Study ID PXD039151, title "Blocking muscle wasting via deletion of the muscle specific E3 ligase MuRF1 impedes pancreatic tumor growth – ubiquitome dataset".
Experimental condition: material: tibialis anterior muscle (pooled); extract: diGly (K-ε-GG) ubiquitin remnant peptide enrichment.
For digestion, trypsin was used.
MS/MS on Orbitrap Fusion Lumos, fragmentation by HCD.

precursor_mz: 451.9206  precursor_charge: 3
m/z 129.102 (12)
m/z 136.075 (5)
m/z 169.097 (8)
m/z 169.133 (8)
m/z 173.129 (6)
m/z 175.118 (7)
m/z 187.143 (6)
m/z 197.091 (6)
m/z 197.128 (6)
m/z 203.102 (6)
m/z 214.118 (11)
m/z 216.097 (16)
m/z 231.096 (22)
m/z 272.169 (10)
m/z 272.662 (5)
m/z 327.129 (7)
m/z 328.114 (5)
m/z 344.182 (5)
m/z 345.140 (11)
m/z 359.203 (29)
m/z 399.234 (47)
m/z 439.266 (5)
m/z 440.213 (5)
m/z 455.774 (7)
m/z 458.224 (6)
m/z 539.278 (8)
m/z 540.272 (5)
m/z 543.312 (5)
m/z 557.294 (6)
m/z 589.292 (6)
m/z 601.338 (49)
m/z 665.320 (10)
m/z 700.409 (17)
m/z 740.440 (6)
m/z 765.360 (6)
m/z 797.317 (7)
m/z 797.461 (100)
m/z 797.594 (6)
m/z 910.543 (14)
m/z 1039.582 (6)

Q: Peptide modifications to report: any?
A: Yes, the peptide carries a diglycine remnant of ubiquitin on K8.

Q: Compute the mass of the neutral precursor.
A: Applying (m/z − 1.00728) × 3 yields 1352.740 Da.

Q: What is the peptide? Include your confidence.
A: VNTELPVK[GG]SPR
Assignment confidence: 99%
Other contenders: none

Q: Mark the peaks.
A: int. PV-CO (169.133), y1+ (175.118), b2-NH3+ (197.091), int. PV (197.128), int. TE-CO (203.102), b2+ (214.118), int. NT (216.097), int. TE (231.096), y2+ (272.169), int. NTE-H2O (327.129), int. TEL (344.182), int. NTE (345.140), y3+ (359.203), y6++ (399.234), int. PVK[GG] (439.266), y7++ (455.774), int. NTEL (458.224), b5-H2O+ (539.278), b5+ (557.294), y4+ (601.338), y5+ (700.409), y6+ (797.461), y7+ (910.543), y8+ (1039.582)

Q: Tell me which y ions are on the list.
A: y1, y2, y3, y4, y5, y6, y7 and y8.

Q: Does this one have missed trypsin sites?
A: There are none.

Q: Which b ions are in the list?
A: b2 and b5.